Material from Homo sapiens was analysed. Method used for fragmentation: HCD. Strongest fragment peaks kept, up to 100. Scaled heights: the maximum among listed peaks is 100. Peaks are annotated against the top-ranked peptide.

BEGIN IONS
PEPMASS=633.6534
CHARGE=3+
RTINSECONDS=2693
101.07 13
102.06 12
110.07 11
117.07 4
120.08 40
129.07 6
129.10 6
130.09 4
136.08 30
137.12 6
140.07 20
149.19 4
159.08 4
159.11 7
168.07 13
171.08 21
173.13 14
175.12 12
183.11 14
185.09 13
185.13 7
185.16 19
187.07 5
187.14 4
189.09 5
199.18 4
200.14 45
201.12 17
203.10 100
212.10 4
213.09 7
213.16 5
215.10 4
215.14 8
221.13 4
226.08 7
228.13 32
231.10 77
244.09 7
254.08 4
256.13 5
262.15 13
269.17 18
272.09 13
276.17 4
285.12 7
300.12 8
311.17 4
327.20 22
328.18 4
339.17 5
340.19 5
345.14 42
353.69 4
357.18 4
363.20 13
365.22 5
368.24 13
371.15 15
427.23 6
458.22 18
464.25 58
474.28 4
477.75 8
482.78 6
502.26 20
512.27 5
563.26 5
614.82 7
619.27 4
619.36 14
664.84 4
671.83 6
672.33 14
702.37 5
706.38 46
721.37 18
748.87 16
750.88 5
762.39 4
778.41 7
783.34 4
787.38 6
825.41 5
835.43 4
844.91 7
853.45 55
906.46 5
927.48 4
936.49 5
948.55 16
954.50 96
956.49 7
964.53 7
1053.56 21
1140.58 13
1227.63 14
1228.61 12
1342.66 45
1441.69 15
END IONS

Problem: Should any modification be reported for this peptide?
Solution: No, none to report.

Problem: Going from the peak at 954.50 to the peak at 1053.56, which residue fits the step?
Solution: It works out to 99.06, which fits valine (V) (residue mass 99.07).

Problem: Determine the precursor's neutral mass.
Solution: From (m/z − 1.00728) × 3 we get 1897.938 Da.

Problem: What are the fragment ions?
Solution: 706.38 -> y6, 353.69 -> y6^2, 853.45 -> y7, 427.23 -> y7^2, 954.50 -> y8, 477.75 -> y8^2, 1053.56 -> y9, 1227.63 -> y11, 1342.66 -> y12, 671.83 -> y12^2, 721.37 -> y13^2, 231.10 -> b2, 345.14 -> b3, 458.22 -> b4, 835.43 -> y7-18, 936.49 -> y8-18, 213.09 -> b2-18, 203.10 -> a2, 171.08 -> int. TS-18, 173.13 -> int. VT-28, 183.11 -> int. VT-18, 185.16 -> int. LV-28, 189.09 -> int. TS, 200.14 -> int. NL-28, 201.12 -> int. VT, 213.16 -> int. LV, 215.10 -> int. VD, 226.08 -> int. EN-18, 228.13 -> int. NL, 244.09 -> int. EN, 327.20 -> int. NLV, 357.18 -> int. ENL, 102.06 -> imm. E, 120.08 -> imm. F

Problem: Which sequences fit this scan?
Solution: TENLVDSSVTFKTTSRN 0.99

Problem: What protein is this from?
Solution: Vesicle-associated membrane protein 7 (VAMP7, P51809), residues 161 to 177.

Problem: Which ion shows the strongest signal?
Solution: That peak, m/z 203.10, is a2: the first 2 residues (TE), charge 1+, minus CO.

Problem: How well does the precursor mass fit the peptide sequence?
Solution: Calculation gives m/z 633.6533, hence an error of +0.1 ppm.

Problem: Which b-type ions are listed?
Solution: b2, b3 and b4.